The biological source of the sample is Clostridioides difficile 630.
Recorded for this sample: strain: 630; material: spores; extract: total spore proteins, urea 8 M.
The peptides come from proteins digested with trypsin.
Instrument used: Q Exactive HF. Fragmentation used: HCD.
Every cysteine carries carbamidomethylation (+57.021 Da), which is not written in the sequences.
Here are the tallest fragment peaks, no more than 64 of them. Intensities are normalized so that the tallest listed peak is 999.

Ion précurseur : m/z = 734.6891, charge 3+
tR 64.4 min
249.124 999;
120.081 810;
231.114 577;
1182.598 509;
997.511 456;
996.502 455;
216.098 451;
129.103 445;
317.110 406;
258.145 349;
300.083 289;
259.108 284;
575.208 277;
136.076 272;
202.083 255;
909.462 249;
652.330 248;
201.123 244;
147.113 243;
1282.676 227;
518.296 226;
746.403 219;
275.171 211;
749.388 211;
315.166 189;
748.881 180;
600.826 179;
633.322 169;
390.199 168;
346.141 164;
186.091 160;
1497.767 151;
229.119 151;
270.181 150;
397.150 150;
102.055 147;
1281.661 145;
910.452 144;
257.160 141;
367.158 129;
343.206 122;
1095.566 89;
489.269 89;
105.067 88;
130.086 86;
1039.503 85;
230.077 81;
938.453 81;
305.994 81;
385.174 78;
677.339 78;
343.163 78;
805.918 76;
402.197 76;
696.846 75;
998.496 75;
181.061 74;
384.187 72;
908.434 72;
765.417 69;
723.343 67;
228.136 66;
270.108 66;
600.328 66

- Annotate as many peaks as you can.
  147.113 y1; 275.171 y2; 390.199 y3; 518.296 y4; 633.322 y5; 746.403 y6; 909.462 y7; 996.502 y8; 1095.566 y9; 1182.598 y10; 1281.661 y11; 748.881 y13^2; 129.103 y1-H2O; 130.086 y1-NH3; 257.160 y2-H2O; 258.145 y2-NH3; 696.846 y12-NH3^2; 259.108 b2-H2O; 346.141 b3-H2O; 575.208 b5-H2O; 102.055 a1; 249.124 a2; 201.123 int. IS; 202.083 int. SN; 216.098 int. SQ; 228.136 int. QV; 229.119 int. DI; 230.077 int. ND; 315.166 int. SQV; 317.110 int. SND; 343.163 int. NDI; 402.197 int. SQVS; 120.081 immonium F; 136.076 immonium Y; 749.388 y13^2 isotope; 997.511 y8 isotope

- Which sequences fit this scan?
  * EFSNDISQVSVSYLDKDQK, 99%